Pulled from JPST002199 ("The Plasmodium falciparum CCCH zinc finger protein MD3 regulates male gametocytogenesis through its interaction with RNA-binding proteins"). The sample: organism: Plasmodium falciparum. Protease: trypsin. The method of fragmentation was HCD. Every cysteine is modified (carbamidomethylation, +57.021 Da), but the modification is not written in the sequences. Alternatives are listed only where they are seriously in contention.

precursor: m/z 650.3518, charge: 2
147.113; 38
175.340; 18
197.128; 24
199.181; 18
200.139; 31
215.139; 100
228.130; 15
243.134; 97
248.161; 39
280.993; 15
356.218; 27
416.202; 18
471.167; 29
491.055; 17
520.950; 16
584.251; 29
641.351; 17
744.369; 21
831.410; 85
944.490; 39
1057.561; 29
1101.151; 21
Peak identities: a2+ = 215.139; b2+ = 243.134; y7+ = 831.410; y2+ = 248.161; y8+ = 944.490; y1+ = 147.113; y9+ = 1057.561; SHDM internal = 471.167; b3+ = 356.218; y6+ = 744.369; y7++ = 416.202; parent-H2O++ = 641.351
Match: ELLLSHDMITK
Estimated probability: 99%
Competing matches: none found
Mods: none
Elemental formula: C57H98N14O18S
Monoisotopic mass: 1298.6904 Da
Error: -1.1 ppm
Explained intensity: 72%
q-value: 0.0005
Order taken from the database: E1-L2, H6-I9